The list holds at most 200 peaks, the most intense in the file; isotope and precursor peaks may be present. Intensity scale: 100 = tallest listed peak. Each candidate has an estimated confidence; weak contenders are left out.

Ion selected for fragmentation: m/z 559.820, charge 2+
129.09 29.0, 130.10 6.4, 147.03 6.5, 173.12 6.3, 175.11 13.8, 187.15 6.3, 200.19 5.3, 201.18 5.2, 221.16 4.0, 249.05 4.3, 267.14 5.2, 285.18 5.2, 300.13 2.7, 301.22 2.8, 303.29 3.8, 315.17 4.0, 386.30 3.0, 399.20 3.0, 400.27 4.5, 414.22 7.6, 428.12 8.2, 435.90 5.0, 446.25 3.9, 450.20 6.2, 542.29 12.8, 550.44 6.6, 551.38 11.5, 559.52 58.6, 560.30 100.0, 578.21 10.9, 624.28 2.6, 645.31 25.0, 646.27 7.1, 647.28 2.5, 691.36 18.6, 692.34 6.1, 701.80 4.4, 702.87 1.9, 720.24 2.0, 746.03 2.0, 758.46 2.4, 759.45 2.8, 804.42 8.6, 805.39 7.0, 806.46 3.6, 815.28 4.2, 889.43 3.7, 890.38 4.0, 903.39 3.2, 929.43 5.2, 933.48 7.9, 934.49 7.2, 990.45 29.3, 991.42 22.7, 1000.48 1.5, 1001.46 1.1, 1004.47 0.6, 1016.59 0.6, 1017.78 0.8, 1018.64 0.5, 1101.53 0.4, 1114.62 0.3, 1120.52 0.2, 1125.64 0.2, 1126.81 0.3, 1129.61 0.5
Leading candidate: KGEIIQFQR (prob. 0.99)
Molecular formula: C50H83N15O14
Explained intensity: 26%
Neutral mass: 1117.625 Da
Residues the ladder does not order: F7-Q8
What each peak is: y1 = 175.11, y2-H2O = 285.18, b3 = 315.17, b4 = 428.12, y3 = 450.20, y4 = 578.21, y5 = 691.36, y5 iso1 = 692.34, y6 = 804.42, y7 = 933.48, y8 = 990.45, y8 iso1 = 991.42

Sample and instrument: Sample: Xenopus laevis. The sample: material: egg extract; extract: biotinylated H3.3 N-terminal tail peptide pull-down, streptavidin beads. Proteolytic enzyme: trypsin. Instrument = Orbitrap Fusion; fragmentation = HCD. MS2 resolution: low (0.5 m/z tolerance).